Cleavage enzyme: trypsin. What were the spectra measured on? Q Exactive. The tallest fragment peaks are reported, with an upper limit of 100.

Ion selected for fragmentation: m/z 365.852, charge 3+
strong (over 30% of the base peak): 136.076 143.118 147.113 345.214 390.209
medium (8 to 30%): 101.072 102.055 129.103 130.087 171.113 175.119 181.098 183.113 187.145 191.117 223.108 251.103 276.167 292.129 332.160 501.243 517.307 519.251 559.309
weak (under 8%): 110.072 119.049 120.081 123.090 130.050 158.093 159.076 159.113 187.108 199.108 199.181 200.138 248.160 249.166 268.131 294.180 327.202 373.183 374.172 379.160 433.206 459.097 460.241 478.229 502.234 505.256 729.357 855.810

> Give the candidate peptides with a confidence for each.
1) VSYQVENTR [near certain]

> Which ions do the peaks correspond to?
101.07 [Q immonium], 102.06 [E immonium], 136.08 [Y immonium], 158.09 [y1-NH3], 159.11 [a2], 175.12 [y1], 187.11 [b2], 276.17 [y2], 332.16 [b3-H2O], 373.18 [y3-NH3], 379.16 [int(SYQ)], 390.21 [y3], 478.23 [b4], 501.24 [y4-H2O], 519.25 [y4], 729.36 [y6-NH3]

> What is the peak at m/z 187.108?
m/z 187.108 corresponds to b2, i.e. the first 2 residues (VS), charge 1+.

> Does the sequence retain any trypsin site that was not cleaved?
None were missed.